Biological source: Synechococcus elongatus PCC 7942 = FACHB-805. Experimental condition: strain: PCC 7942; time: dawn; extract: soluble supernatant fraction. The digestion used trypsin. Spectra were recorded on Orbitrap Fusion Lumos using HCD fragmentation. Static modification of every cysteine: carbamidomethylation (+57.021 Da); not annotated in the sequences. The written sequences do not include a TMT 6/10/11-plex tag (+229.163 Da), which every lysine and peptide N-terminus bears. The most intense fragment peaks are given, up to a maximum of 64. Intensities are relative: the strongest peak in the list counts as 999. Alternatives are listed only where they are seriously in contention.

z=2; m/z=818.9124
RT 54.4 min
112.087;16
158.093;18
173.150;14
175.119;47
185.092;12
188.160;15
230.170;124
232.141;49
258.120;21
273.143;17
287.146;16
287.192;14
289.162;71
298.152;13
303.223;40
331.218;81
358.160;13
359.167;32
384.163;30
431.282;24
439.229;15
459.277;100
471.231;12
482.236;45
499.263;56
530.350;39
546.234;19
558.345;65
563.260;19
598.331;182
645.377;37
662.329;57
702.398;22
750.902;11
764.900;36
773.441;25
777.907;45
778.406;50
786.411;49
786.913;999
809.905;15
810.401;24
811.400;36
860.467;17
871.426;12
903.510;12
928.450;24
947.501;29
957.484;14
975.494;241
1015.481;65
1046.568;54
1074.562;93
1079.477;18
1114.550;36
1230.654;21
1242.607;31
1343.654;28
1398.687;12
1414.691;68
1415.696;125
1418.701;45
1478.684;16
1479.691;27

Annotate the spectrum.
175.12 is y1, 232.14 is y2, 563.26 is y5, 662.33 is y6, 1079.48 is y11, 331.22 is b1, 459.28 is b2, 558.35 is b3, 645.38 is b4, 702.40 is b5, 773.44 is b6, 860.47 is b7, 975.49 is b8, 1074.56 is b9, 158.09 is y1-NH3, 499.26 is y5-CH4SO, 546.23 is y5-NH3, 598.33 is y6-CH4SO, 871.43 is y9-CH4SO, 928.45 is y10-CH4SO, 1015.48 is y11-CH4SO, 1114.55 is y12-CH4SO, 1242.61 is y13-CH4SO, 957.48 is b8-H2O, 303.22 is a1, 431.28 is a2, 530.35 is a3, 947.50 is a8, 1046.57 is a9, 786.91 is prec-CH4SO(2+), 809.91 is prec-H2O(2+), 810.40 is prec-NH3(2+), 112.09 is immonium R-NH3, 230.17 is intact tag

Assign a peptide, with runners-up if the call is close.
TQVSGASDVPSM[Oxidation]GR
ID confidence: very strong, 99%
Other candidates: n/a